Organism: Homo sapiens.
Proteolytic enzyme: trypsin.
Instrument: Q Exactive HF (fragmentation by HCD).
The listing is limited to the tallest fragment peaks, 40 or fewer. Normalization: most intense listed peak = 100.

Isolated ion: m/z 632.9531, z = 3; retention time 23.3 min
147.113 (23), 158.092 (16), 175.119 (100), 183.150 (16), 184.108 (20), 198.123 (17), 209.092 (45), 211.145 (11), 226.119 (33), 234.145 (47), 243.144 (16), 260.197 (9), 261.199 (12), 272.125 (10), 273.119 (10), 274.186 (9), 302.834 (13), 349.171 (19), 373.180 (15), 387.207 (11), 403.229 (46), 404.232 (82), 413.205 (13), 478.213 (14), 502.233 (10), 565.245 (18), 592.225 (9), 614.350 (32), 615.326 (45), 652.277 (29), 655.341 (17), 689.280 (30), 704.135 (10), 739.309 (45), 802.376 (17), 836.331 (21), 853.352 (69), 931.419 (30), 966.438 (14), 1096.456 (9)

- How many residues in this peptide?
  It has 17 residues.

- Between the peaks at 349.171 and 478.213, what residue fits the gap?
  The peaks are 129.042 apart, matching glutamate (E) with residue mass 129.043.

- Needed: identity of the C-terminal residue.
  Lysine, symbol K.

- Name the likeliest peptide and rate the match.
  NKPLSDM(ox)ELNSSSEDSK [99%]

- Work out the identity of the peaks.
  y1 at 147.11 | y2 at 234.15 | y3 at 349.17 | y4 at 478.21 | y5 at 565.25 | y6 at 652.28 | y7 at 739.31 | y8 at 853.35 | y9 at 966.44 | b2 at 243.14 | b6 at 655.34 | b7 at 802.38 | b8 at 931.42 | y8-NH3 at 836.33 | b2-NH3 at 226.12 | internal-PL-CO at 183.15 | internal-PL at 211.15 | internal-PLSD at 413.21 | internal-PLSDM(ox)E at 689.28

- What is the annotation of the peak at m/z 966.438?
  m/z 966.438 is identified as y9, representing the last 9 residues (LNSSSEDSK), charge 1+.

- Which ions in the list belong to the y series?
  y1, y2, y3, y4, y5, y6, y7, y8 and y9.